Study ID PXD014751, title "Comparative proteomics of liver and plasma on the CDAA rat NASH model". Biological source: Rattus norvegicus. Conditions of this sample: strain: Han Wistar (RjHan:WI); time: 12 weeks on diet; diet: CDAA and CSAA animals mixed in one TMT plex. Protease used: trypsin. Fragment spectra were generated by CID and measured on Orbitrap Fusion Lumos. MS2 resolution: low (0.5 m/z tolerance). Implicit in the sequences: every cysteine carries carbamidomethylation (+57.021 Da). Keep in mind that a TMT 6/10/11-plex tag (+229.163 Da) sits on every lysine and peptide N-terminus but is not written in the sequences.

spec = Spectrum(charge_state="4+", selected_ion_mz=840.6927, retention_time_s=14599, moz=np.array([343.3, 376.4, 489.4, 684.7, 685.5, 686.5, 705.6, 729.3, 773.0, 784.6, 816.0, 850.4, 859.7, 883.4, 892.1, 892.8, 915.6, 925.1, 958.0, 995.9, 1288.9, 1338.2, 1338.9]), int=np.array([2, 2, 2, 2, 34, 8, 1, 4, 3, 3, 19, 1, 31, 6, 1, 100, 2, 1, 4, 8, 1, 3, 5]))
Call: ELFESDLDRITEHVEAAMEMVPVLK
ID confidence: 0.90
Other possibilities: none found
Modifications: only the fixed ones; Chemical formula: C143[13C]8H245N33[15N]2O46S2; Monoisotopic mass: 3358.7558 Da; Bond coverage: 6 of 24; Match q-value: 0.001; Source protein: Dimethylglycine dehydrogenase, mitochondrial (Dmgdh, Q63342); Location: 329-353; Order not shown by the fragments: E1-A17, M18-E19, P22-V23
Interpreted peaks: 343.3 y4^2, 376.4 y1, 489.4 y2, 685.5 y4, 686.5 y4+i, 729.3 b17^3, 784.6 y5, 816.0 b19^3, 859.7 b20^3, 892.8 b21^3, 915.6 y6, 1338.2 b21^2